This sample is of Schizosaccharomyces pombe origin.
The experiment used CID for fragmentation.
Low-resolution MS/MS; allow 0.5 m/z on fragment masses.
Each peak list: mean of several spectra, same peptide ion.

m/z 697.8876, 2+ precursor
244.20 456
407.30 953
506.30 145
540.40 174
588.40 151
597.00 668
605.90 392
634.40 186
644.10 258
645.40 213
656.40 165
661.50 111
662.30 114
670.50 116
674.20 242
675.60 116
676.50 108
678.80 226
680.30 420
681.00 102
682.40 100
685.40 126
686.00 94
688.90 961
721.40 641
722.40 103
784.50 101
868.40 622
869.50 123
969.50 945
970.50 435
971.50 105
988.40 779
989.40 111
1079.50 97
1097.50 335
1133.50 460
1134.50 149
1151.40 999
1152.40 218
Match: LALQTFSQVYPK, 99%
Elemental formula: C66H103N15O18
Protein match: Probable glutamate--tRNA ligase, cytoplasmic (gus1, O13775)
Position in protein: 66-77
Assignments:
| m/z | ion |
|---|---|
| 244.20 | y2 |
| 407.30 | y3 |
| 506.30 | y4 |
| 540.40 | y9-H2O^2+ |
| 605.90 | y10^2+ |
| 634.40 | y5 |
| 656.40 | b6-H2O |
| 674.20 | b6 |
| 688.90 | parent-H2O^2+ |
| 721.40 | y6 |
| 722.40 | y6 iso1 |
| 868.40 | y7 |
| 869.50 | y7 iso1 |
| 969.50 | y8 |
| 970.50 | y8 iso1 |
| 988.40 | b9 |
| 989.40 | b9 iso1 |
| 1079.50 | y9-H2O |
| 1097.50 | y9 |
| 1133.50 | b10-H2O |
| 1134.50 | b10-H2O iso1 |
| 1151.40 | b10 |
| 1152.40 | b10 iso1 |